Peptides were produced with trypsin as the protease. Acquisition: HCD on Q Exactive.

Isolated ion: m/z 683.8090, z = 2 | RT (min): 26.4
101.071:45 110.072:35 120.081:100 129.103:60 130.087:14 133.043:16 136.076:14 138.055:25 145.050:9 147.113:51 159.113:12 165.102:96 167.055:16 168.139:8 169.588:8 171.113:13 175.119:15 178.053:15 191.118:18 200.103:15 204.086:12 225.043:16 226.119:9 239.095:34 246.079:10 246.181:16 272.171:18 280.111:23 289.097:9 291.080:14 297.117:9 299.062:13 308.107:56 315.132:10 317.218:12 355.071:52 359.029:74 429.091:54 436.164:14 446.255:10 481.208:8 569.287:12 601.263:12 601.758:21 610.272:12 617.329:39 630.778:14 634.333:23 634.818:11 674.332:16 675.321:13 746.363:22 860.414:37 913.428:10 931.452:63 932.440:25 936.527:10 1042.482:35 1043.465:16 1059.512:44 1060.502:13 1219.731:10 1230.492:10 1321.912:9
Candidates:
* FC(+57.02)QANEGNEAVK	secure, 99%
Chemical formula: C56H87N17O21S | Calculated mass: 1365.5983 Da | Precursor mass error: +3.8 ppm | Matched intensity: 48% | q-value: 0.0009
Fragment annotation: immonium F 120.081; y9 931.452; y1-H2O 129.103; b2 308.107; y1 147.113; immonium Q 101.071; y10 1059.512; y6 617.329; y8 860.414; y10-NH3 1042.482; a2 280.111; y7 746.363; y11-NH3^2 601.758; immonium C(cam) 133.043; y2 246.181; y1-NH3 130.087; b3 436.164; y11-H2O^2 601.263; y11^2 610.272; y3 317.218; y9-H2O 913.428; internal ANE 315.132; y4 446.255; internal ANE-H2O 297.117